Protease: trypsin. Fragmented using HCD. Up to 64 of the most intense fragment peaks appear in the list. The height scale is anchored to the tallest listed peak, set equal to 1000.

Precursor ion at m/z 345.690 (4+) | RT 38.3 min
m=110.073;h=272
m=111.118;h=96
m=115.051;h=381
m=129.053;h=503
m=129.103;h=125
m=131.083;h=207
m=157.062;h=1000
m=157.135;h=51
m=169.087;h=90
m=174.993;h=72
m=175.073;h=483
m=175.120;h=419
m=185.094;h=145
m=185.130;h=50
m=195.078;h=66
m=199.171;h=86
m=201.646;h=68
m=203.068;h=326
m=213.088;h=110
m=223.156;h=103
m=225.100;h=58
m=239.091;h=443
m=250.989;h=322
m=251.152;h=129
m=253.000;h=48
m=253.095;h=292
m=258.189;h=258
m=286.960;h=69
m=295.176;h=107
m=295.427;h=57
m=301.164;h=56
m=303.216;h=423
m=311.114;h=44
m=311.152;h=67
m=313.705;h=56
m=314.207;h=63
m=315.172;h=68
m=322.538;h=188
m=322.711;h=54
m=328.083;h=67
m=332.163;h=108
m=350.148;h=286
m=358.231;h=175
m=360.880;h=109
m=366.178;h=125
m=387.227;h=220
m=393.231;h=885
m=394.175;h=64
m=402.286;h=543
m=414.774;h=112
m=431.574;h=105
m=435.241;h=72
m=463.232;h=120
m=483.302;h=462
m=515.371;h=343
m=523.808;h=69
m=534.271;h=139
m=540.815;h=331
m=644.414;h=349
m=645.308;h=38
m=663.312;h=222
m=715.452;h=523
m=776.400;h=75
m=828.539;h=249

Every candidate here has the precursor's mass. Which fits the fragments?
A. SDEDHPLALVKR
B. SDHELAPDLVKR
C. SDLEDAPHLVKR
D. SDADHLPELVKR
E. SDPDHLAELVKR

Select E (SDPDHLAELVKR). b and y ions that find a matching peak: 9 for A, 9 for B, 9 for C, 11 for D and 19 for E.

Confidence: 99%
Identified fragments:
- imm. H, 110.073
- int(LA-CO), 157.135
- a2, 175.073
- y1, 175.120
- int(DP-CO), 185.094
- int(LA), 185.130
- y3++, 201.646
- b2, 203.068
- int(DP), 213.088
- int(HL-CO), 223.156
- int(DH-CO), 225.100
- int(HL), 251.152
- int(DH), 253.095
- y4++, 258.189
- y10++++, 295.176
- y10++++ iso1, 295.427
- y2, 303.216
- y5-H2O++, 313.705
- y8+++, 322.538
- y5++, 322.711
- int(PDH), 350.148
- y6++, 358.231
- y9+++, 360.880
- int(DHL), 366.178
- y10+++, 393.231
- y3, 402.286
- y7++, 414.774
- y11+++, 431.574
- int(PDHL), 463.232
- y8++, 483.302
- y4, 515.371
- int(PDHLA), 534.271
- y9++, 540.815
- y5, 644.414
- int(PDHLAE), 663.312
- y6, 715.452
- y7, 828.539